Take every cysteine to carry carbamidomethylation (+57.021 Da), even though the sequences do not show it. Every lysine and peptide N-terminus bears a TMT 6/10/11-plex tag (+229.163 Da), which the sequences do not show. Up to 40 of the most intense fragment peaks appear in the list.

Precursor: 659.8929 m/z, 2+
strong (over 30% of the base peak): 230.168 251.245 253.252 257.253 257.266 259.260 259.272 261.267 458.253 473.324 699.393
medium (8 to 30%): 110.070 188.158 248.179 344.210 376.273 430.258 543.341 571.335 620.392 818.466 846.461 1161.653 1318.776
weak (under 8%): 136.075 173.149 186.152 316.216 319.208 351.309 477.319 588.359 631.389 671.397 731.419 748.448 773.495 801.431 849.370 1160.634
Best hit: NNIQFPK
How sure: confident, 99%
Also possible: none close
PTMs: only the fixed ones
Elemental formula: C55[13C]8H101N13[15N]2O15
Bond coverage: 6 of 6
Stretches of unproven order: none
Labelled peaks:
- 376.273: y1
- 473.324: y2
- 620.392: y3
- 748.448: y4
- 344.210: b1
- 458.253: b2
- 571.335: b3
- 699.393: b4
- 846.461: b5
- 731.419: y4-NH3
- 316.216: a1
- 430.258: a2
- 543.341: a3
- 671.397: a4
- 818.466: a5
- 1318.776: p
- 230.168: cleaved tag

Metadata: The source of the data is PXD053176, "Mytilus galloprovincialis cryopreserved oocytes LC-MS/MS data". The origin of the sample is Mytilus galloprovincialis. The sample: material: oocytes; multiplexed conditions: seawater control, DMSO 1.5 M, ethylene glycol 1.5 M, each cryoprotectant with flash freezing or monitored slow freezing; fraction: 7. The protease here was trypsin. Measured on LTQ Orbitrap Elite.